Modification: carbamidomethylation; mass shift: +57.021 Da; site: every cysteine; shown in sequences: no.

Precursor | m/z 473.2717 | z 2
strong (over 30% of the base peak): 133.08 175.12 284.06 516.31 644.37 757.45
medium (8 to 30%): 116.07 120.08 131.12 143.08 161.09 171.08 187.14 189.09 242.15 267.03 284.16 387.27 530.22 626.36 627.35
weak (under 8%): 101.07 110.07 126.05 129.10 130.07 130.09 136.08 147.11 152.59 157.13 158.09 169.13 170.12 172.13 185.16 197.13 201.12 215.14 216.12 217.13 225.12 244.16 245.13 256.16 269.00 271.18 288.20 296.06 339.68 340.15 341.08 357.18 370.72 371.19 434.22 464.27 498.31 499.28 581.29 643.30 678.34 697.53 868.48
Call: STIQEVLR
Assignment confidence: 0.99
Competing matches: none found
PTMs: none; Calculated mass: 944.5291 Da; Bond coverage: 6 of 7; Taxon: Danio rerio; Observed mass: 944.529 Da
Identified fragments:
- y5, 644.37
- y6, 757.45
- y4, 516.31
- y1, 175.12
- y5-NH3, 627.35
- b2, 189.09
- a2, 161.09
- y5-H2O, 626.36
- y3, 387.27
- int. TI-CO, 187.14
- b3-H2O, 284.16
- b2-H2O, 171.08
- int. IQ, 242.15
- y2, 288.20
- imm Q, 101.07
- int. TI, 215.14
- int. TI-H2O, 197.13
- y2-NH3, 271.18
- y1-NH3, 158.09
- int. IQE, 371.19
- int. QEV, 357.18
- precursor-H2O 2+, 464.27
- y6-NH3 2+, 370.72
- y4-H2O, 498.31

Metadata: Species sampled: Danio rerio. Recorded for this sample: material: larval heads. The enzyme used for digestion was trypsin. The spectra were recorded on Q Exactive. Fragments with a clear isotope pattern were recalculated as singly charged ions.